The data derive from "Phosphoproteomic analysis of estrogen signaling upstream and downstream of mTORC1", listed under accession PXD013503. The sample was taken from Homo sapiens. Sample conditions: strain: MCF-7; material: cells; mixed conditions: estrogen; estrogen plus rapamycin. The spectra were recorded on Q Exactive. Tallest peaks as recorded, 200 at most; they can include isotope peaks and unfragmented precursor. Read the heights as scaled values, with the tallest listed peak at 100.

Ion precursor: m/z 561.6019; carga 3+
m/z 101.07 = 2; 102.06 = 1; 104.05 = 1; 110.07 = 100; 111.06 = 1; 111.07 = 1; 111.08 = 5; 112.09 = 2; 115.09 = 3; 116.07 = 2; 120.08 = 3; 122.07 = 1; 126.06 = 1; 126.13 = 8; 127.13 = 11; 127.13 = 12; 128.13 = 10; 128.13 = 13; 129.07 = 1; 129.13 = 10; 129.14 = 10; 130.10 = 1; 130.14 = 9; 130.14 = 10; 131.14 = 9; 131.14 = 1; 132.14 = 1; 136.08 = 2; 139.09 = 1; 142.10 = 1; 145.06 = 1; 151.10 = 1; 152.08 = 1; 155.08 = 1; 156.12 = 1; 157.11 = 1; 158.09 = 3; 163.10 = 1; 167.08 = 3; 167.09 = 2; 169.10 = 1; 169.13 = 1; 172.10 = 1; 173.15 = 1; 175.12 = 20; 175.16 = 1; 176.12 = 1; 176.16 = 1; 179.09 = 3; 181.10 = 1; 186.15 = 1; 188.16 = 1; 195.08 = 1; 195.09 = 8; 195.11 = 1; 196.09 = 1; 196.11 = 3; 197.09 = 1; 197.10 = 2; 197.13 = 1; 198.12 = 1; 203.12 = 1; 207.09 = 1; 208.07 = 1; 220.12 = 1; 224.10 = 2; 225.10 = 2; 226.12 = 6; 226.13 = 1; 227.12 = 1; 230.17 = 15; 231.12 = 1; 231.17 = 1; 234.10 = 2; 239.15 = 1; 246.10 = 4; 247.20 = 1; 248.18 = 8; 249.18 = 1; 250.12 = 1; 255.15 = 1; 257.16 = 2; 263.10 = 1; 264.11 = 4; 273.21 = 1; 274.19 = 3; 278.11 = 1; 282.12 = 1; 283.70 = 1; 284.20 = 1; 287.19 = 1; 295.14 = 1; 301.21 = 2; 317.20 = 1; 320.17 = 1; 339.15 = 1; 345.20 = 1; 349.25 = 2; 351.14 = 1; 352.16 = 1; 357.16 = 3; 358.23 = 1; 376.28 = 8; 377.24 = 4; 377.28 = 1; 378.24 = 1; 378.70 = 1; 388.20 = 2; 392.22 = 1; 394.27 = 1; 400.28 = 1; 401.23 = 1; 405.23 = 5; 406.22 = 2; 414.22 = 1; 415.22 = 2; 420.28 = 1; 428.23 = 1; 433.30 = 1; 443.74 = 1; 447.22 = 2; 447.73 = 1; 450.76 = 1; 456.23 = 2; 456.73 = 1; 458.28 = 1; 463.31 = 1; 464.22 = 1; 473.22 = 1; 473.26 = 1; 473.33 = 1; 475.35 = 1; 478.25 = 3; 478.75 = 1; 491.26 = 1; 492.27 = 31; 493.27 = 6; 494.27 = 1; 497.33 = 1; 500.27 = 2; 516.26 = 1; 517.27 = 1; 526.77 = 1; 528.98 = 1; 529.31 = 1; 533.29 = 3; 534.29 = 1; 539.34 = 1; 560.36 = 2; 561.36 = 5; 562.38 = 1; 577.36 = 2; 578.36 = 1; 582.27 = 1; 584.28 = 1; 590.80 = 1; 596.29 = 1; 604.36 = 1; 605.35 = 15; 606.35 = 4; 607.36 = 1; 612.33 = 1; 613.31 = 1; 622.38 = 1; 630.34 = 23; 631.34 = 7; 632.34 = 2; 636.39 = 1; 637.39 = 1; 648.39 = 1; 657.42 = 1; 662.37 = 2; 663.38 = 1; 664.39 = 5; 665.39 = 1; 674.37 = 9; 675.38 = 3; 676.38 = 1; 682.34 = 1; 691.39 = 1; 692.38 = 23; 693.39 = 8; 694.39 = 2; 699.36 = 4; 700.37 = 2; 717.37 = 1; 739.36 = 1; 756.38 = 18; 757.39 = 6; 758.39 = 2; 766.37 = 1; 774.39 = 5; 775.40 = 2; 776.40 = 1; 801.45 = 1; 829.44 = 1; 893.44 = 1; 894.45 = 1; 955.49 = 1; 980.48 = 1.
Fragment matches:
  110.07 H immonium
  492.27 b2
  630.34 y5
  692.38 b4
  175.12 y1
  756.38 y7-H3PO4
  230.17 whole tag
  605.35 b3
  128.13 tag reporter
  127.13 tag reporter
  127.13 tag reporter
  129.13 tag reporter
  130.14 tag reporter
  128.13 tag reporter
  129.14 tag reporter
  674.37 b4-H2O
  130.14 tag reporter
  131.14 tag reporter
  195.09 internal-HG
  126.13 tag reporter
  693.39 b4 13C
  631.34 y5 13C
  493.27 b2 13C
  757.39 y7-H3PO4 13C
  226.12 internal-PQ
  664.39 a4
  405.23 y3
  111.08 H immonium 13C
  377.24 b1
  699.36 y6-H3PO4
  606.35 b3 13C
  264.11 internal-SHG-H2O
  533.29 y4
  158.09 y1-NH3
  478.25 b7-H3PO4++
  274.19 y2
  120.08 F immonium
  675.38 b4-H2O 13C
  357.16 internal-PQM
  577.36 a3
  197.10 internal-SH-CO
  112.09 R-NH3 immonium
  225.10 internal-SH
  447.22 y8-H3PO4++
  415.22 b5++
  758.39 y7-H3PO4 13C2
  406.22 b5-H2O++
  257.16 y2-NH3
  632.34 y5 13C2
  700.37 y6-H3PO4 13C
  694.39 b4 13C2
  167.09 internal-HG-CO
  101.07 Q immonium
  456.23 internal-PQMV
  388.20 y3-NH3
  349.25 a1
  613.31 y5-NH3
  478.75 b7-H3PO4++ 13C
  665.39 a4 13C
  893.44 y8-H3PO4
  516.26 y4-NH3
  231.17 whole tag 13C
  443.74 b6++
  590.80 b9-H3PO4++
  176.12 y1 13C
  494.27 b2 13C2
  203.12 internal-MV-CO
  231.12 internal-MV
  829.44 b5
  104.05 M immonium
  534.29 y4 13C
  378.70 y7-H3PO4++
  207.09 internal-SH-H2O
  131.14 tag reporter
  517.27 y4-NH3 13C
  157.11 y1-H2O
  282.12 internal-SHG
  526.77 b8-H3PO4++
  980.48 y9-H3PO4
  894.45 y8-H3PO4 13C
  378.24 b1 13C
  955.49 b7-H3PO4
  447.73 y8-H3PO4++ 13C
  676.38 b4-H2O 13C2
  801.45 a5
  196.09 internal-HG 13C
  198.12 internal-PQ-CO
  132.14 tag reporter 13C
  227.12 internal-PQ 13C
  578.36 a3 13C
  607.36 b3 13C2
Suggested sequence: [TMT6plex]-FDLSHGS[Phospho]PQMVR - near certain, 99%
Calculated monoisotopic mass: 1681.7850 Da
Error: -0.7 ppm
Bond coverage: 11 of 11
Protein: Kinase suppressor of Ras 1 (KSR1, Q8IVT5)
Organism: Homo sapiens
Neutral mass: 1681.784 Da
Residues the ladder does not order: none